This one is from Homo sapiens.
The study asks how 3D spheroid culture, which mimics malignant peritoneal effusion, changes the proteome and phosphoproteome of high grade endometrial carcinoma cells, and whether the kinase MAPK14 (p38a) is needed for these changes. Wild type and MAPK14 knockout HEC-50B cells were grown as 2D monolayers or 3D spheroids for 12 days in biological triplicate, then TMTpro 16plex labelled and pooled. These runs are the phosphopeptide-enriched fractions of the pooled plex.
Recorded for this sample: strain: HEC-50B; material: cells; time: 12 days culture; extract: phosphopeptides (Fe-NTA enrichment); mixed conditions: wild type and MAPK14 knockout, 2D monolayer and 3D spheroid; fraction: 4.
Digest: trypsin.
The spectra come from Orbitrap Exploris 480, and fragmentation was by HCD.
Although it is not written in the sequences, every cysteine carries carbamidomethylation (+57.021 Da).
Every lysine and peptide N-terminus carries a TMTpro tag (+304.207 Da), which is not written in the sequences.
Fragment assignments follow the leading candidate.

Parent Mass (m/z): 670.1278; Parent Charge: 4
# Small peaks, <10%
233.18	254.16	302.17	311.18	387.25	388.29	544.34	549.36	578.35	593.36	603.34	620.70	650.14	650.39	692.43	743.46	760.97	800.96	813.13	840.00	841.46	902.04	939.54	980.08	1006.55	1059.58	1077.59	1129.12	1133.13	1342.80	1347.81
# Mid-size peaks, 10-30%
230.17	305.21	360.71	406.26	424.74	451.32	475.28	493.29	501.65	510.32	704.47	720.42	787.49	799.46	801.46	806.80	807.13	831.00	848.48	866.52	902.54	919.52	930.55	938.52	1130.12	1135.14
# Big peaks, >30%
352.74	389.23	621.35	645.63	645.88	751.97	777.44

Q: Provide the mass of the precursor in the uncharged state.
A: 2676.482 Da, found by subtracting 1.00728 from the m/z and multiplying the difference by 4.

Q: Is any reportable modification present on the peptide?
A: Yes, namely phosphorylation on S14.

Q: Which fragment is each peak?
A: {"451.32": "y1 +K", "704.47": "y3 +PR", "352.74": "y3(2+)", "800.96": "y8(2+)", "406.26": "b1 +T", "493.29": "b2 +S", "621.35": "b3 +Q", "720.42": "b4 +V", "777.44": "b5 +G", "848.48": "b6 +A", "919.52": "b7 +A", "1006.55": "b8 +S", "1077.59": "b9 +A", "387.25": "y4-H3PO4(2+)", "902.54": "y5-H3PO4", "751.97": "y8-H3PO4(2+)", "787.49": "y9-H3PO4(2+)", "831.00": "y10-H3PO4(2+)", "866.52": "y11-H3PO4(2+)", "902.04": "y12-H3PO4(2+)", "930.55": "y13-H3PO4(2+)", "980.08": "y14-H3PO4(2+)", "475.28": "b2-H2O", "603.34": "b3-H2O", "1059.58": "b9-H2O", "938.52": "b14-H3PO4(2+)", "593.36": "a3", "692.43": "a4", "645.63": "prec-H3PO4(4+)", "254.16": "internal-PR", "305.21": "cleaved tag", "645.88": "prec-H3PO4(4+) iso1", "801.46": "y8(2+) iso1"}

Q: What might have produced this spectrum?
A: TSQVGAASAPAKES[Phospho]PRK
Match confidence: secure, 99%

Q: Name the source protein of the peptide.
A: Treacle protein (TCOF1, Q13428), residues 368 to 384.

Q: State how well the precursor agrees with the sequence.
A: The expected m/z is 670.1268, making the error +1.5 ppm.